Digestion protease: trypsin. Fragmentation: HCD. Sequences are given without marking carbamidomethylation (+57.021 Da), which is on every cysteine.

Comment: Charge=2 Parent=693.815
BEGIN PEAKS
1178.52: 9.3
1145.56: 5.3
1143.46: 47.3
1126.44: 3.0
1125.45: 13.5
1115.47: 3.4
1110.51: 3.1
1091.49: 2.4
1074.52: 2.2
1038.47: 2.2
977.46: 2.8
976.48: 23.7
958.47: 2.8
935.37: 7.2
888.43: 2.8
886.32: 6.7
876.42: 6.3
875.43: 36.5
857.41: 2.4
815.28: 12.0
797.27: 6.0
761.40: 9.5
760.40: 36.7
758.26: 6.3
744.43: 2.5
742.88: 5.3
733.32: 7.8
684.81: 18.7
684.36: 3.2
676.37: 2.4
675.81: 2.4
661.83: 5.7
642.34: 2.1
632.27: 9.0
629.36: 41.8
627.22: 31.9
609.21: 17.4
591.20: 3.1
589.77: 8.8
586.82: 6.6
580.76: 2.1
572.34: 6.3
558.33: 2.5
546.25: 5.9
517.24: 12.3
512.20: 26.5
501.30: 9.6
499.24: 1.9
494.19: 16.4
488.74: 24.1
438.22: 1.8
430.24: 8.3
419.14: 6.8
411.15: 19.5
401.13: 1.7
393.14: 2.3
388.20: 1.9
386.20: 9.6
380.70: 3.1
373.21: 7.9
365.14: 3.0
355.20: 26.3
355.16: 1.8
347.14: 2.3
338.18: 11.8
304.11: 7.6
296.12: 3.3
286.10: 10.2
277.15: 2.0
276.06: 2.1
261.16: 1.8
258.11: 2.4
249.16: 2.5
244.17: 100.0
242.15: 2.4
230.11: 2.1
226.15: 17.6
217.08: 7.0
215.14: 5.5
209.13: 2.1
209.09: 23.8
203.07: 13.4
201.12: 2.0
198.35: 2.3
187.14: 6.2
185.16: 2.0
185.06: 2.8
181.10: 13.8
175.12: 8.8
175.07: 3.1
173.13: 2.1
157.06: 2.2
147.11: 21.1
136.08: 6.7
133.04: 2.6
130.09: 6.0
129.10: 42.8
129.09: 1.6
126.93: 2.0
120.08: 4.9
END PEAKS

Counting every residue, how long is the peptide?
It has 13 residues.

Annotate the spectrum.
y1 +K at 147.11, y2 +P at 244.17, y3 +E at 373.21, y4 +K at 501.30, y5 +A at 572.34, y6 +G at 629.36, y7 +M at 760.40, y7++ at 380.70, y8 +D at 875.43, y8++ at 438.22, y9 +T at 976.48, y9++ at 488.74, y10 +D at 1091.49, y10++ at 546.25, y11 +S at 1178.52, y11++ at 589.77, b2 +[Gln->pyro-Glu]-QP at 209.09, b3 +S at 296.12, b4 +D at 411.15, b5 +T at 512.20, b6 +D at 627.22, b7 +M at 758.26, b8 +G at 815.28, b9 +A at 886.32, b11 +KE at 1143.46, y1-H2O at 129.10, y1-NH3 at 130.09, y2-H2O at 226.15, y3-H2O at 355.20, y8-H2O at 857.41, y9-H2O at 958.47, y11-H2O++ at 580.76, b4-H2O at 393.14, b5-H2O at 494.19, b6-H2O at 609.21, b8-H2O at 797.27, b11-H2O at 1125.45, b11-NH3 at 1126.44, a2 at 181.10, a11 at 1115.47, precursor-H2O++ at 684.81, internal SD-CO at 175.07, internal SD-H2O at 185.06, internal SD at 203.07, internal DT at 217.08, internal SDT-H2O at 286.10, internal SDT at 304.11, internal GAKE at 386.20, internal SDTD at 419.14

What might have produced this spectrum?
[Gln->pyro-Glu]-QPSDTDMGAKEPK (firm)

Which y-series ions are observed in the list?
y1, y2, y3, y4, y5, y6, y7, y8, y9, y10 and y11.

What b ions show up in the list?
b2, b3, b4, b5, b6, b7, b8, b9 and b11.

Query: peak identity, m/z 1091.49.
Peak m/z 1091.49 -> y10: the last 10 residues (DTDMGAKEPK), charge 1+.

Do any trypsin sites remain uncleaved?
Cleavage did not occur after K10; the total is 1.